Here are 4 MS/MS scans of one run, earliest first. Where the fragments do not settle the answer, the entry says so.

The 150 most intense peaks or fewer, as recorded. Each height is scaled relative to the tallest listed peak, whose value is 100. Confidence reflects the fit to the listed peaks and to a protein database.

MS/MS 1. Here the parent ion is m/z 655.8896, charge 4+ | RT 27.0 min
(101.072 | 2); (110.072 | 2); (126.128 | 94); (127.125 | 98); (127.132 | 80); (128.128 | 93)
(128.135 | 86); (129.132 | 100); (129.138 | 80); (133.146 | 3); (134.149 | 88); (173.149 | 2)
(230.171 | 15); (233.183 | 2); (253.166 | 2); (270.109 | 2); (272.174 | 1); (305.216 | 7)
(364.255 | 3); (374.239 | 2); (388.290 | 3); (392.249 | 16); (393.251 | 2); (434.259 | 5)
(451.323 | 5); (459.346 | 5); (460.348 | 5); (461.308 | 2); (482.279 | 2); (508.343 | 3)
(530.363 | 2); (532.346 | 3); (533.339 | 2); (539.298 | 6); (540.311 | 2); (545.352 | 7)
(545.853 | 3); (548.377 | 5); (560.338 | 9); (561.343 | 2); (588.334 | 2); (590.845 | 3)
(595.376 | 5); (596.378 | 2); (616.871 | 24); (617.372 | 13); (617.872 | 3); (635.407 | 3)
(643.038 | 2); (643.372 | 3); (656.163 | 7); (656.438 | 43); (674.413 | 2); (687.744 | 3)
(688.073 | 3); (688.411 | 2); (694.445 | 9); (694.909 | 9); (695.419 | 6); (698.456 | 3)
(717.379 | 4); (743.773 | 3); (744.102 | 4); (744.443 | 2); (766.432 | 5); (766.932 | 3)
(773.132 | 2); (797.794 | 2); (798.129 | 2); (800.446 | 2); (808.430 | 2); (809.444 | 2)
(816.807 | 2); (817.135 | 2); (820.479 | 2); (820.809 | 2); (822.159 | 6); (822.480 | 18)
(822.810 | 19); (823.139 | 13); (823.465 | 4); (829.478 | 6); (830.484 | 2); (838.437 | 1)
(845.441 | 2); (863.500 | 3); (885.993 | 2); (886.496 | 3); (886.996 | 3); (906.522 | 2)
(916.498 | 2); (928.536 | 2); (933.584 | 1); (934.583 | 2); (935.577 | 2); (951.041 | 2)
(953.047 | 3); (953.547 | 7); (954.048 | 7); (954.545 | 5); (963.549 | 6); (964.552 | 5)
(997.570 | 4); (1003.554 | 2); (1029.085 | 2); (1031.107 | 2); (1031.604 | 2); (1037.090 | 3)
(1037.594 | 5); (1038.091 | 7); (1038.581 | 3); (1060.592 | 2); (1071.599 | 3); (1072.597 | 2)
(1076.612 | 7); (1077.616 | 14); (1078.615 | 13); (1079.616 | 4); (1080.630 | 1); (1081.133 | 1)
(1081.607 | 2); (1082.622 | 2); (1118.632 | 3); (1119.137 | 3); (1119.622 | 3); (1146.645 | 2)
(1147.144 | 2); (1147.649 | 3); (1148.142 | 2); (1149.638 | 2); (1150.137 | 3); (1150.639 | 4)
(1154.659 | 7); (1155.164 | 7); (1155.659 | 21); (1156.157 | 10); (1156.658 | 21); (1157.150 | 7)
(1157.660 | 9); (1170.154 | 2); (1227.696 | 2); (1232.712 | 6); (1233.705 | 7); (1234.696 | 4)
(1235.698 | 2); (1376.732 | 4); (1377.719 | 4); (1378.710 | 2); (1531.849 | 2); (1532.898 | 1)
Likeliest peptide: (tmtpro)-SPAPK(tmtpro)PSDLRPGDVSGK(tmtpro) [0.99]
Calculated monoisotopic mass: 2619.5166 Da
Cleavages seen: 9 of 16
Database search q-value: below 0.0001
Order not fixed by the main ion series: P2-A3, P4-K5, P6-D8, L9-R10, P11-D13
Marked peaks:
reporter ion: 126.128
reporter ion: 127.125
reporter ion: 127.132
reporter ion: 128.128
reporter ion: 128.135
reporter ion: 129.132
reporter ion: 129.138
reporter ion: 133.146
reporter ion: 134.149
int. PGD: 270.109
whole tag: 305.216
a1: 364.255
b1: 392.249
b1 isotope: 393.251
y1: 451.323
a2: 461.308
y7++: 482.279
y2: 508.343
a3: 532.346
b5++: 545.352
b5++ isotope: 545.853
b3: 560.338
b3 isotope: 561.343
y3: 595.376
y3 isotope: 596.378
y9++: 616.871
y9++ isotope: 617.372
y9++ 2nd isotope: 617.872
b13+++: 643.038
b13+++ isotope: 643.372
y14+++: 687.744
y14+++ isotope: 688.073
y14+++ 2nd isotope: 688.411
y4: 694.445
b8++: 694.909
int. PAPK(tmtpro): 698.456
y16+++: 743.773
y16+++ isotope: 744.102
y16+++ 2nd isotope: 744.443
y12++: 766.432
y12++ isotope: 766.932
int. PK(tmtpro)PSD: 829.478
int. PK(tmtpro)PSD isotope: 830.484
y7: 963.549
y7 isotope: 964.552
y14++: 1031.107
y14++ isotope: 1031.604
b16-H2O++: 1076.612
y12: 1531.849

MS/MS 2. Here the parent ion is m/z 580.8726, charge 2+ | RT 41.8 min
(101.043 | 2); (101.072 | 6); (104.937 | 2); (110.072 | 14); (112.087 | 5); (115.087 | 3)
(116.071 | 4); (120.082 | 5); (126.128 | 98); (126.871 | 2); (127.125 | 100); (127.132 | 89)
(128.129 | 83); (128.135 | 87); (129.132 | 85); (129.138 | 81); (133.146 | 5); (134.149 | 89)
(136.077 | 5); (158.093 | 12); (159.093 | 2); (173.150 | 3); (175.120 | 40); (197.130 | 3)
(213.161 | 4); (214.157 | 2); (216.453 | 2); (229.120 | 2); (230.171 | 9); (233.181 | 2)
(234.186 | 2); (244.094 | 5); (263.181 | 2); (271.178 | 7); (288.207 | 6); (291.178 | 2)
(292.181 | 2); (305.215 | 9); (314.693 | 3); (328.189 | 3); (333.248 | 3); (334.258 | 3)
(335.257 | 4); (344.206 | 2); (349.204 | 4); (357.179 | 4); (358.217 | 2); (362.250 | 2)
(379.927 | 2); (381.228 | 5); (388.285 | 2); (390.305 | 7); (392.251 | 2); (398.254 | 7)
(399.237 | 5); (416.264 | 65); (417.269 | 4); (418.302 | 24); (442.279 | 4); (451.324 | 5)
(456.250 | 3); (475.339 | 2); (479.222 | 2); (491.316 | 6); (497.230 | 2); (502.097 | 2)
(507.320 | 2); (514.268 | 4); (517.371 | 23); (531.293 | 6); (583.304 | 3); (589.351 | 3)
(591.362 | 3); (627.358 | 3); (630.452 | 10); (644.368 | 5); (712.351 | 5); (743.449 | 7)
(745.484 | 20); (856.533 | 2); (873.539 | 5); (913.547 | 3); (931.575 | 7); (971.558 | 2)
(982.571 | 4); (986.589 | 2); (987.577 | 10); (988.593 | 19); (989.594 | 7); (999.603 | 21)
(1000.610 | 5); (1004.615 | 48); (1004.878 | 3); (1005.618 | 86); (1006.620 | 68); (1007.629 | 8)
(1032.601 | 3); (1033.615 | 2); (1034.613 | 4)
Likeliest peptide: (tmtpro)-LVLDQLR [0.99]
Calculated monoisotopic mass: 1159.7249 Da
Cleavages seen: 6 of 6
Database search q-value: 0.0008
Order not fixed by the main ion series: none
Marked peaks:
Q immonium: 101.072
R-NH3 immonium: 112.087
reporter ion: 126.128
reporter ion: 127.125
reporter ion: 127.132
reporter ion: 128.129
reporter ion: 128.135
reporter ion: 129.132
reporter ion: 129.138
reporter ion: 133.146
reporter ion: 134.149
y1-NH3: 158.093
y1: 175.120
y2-NH3: 271.178
y2: 288.207
whole tag: 305.215
int. VLD: 328.189
int. LDQ: 357.179
a1: 390.305
y3-H2O: 398.254
y3-NH3: 399.237
y3: 416.264
y3 isotope: 417.269
b1: 418.302
int. VLDQ: 456.250
y4-NH3: 514.268
b2: 517.371
y4: 531.293
y5-NH3: 627.358
b3: 630.452
y5: 644.368
y6: 743.449
b4: 745.484
b5: 873.539

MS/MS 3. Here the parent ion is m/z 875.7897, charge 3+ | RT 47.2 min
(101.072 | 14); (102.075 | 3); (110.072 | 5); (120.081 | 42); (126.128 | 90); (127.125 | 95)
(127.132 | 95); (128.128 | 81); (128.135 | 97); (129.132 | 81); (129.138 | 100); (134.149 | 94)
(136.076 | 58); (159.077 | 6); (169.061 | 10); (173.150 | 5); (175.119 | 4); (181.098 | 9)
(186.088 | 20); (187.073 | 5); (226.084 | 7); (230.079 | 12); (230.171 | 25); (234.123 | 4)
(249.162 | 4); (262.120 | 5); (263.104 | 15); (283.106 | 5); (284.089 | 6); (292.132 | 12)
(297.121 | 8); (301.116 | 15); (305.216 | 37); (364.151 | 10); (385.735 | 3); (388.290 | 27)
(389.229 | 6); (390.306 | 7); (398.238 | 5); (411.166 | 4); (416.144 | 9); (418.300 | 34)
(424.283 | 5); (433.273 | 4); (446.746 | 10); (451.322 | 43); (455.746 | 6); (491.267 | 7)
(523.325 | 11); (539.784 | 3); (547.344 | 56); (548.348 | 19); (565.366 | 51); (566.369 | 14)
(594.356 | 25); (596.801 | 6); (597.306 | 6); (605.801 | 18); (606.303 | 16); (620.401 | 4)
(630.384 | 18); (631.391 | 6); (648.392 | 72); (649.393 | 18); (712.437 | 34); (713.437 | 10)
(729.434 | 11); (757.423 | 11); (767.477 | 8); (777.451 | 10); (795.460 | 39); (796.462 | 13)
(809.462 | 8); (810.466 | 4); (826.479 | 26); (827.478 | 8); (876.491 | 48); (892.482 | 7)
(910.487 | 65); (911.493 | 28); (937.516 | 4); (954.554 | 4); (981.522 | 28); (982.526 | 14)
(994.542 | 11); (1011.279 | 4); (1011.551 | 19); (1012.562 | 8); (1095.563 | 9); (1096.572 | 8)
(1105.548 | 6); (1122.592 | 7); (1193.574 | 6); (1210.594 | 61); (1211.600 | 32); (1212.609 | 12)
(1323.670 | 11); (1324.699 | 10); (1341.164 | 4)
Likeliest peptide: (tmtpro)-LETFDANDLYQGQNFNK(tmtpro) [0.99]
Calculated monoisotopic mass: 2624.3368 Da
Cleavages seen: 14 of 16
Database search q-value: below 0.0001
Order not fixed by the main ion series: Y10-Q11, G12-Q13
Marked peaks:
Q immonium: 101.072
Q immonium isotope: 102.075
F immonium: 120.081
reporter ion: 126.128
reporter ion: 127.125
reporter ion: 127.132
reporter ion: 128.128
reporter ion: 128.135
reporter ion: 129.132
reporter ion: 129.138
reporter ion: 134.149
Y immonium: 136.076
int. DA-CO: 159.077
int. AN: 186.088
int. DA: 187.073
int. ND: 230.079
int. NF-CO: 234.123
int. NF: 262.120
int. FD: 263.104
int. YQ: 292.132
int. DAN: 301.116
whole tag: 305.216
int. TFD: 364.151
a1: 390.306
int. DAND: 416.144
b1: 418.300
y1: 451.322
b2: 547.344
b2 isotope: 548.348
y2: 565.366
y2 isotope: 566.369
a3: 620.401
b3-H2O: 630.384
b3-H2O isotope: 631.391
b3: 648.392
b3 isotope: 649.393
y3: 712.437
y3 isotope: 713.437
b4-H2O: 777.451
b4: 795.460
b4 isotope: 796.462
y4: 826.479
y4 isotope: 827.478
b5-H2O: 892.482
b5: 910.487
b5 isotope: 911.493
y5-NH3: 937.516
b6: 981.522
b6 isotope: 982.526
y6-NH3: 994.542
y6: 1011.551
y6 isotope: 1012.562
b7: 1095.563
b7 isotope: 1096.572
y7-NH3: 1122.592
b8-NH3: 1193.574
b8: 1210.594
b8 isotope: 1211.600
b8 2nd isotope: 1212.609
b9: 1323.670

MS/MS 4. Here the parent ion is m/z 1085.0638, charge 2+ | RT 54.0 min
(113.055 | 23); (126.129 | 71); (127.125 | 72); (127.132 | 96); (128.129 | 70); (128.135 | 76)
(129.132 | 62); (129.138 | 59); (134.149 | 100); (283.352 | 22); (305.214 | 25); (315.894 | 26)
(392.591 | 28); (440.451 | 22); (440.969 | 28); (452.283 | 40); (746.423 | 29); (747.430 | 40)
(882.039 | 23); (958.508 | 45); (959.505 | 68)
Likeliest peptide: (tmtpro)-FPLESAFDPDVGTNSLR [0.60]
Marked peaks:
reporter ion: 126.129
reporter ion: 127.125
reporter ion: 127.132
reporter ion: 128.129
reporter ion: 128.135
reporter ion: 129.132
reporter ion: 129.138
reporter ion: 134.149
whole tag: 305.214
b1: 452.283
y7: 746.423
y9: 958.508

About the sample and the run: Taxon: Mus musculus. Recorded for this sample: material: medial prefrontal cortex. Cleavage enzyme: trypsin. Instrument = Orbitrap Fusion Lumos.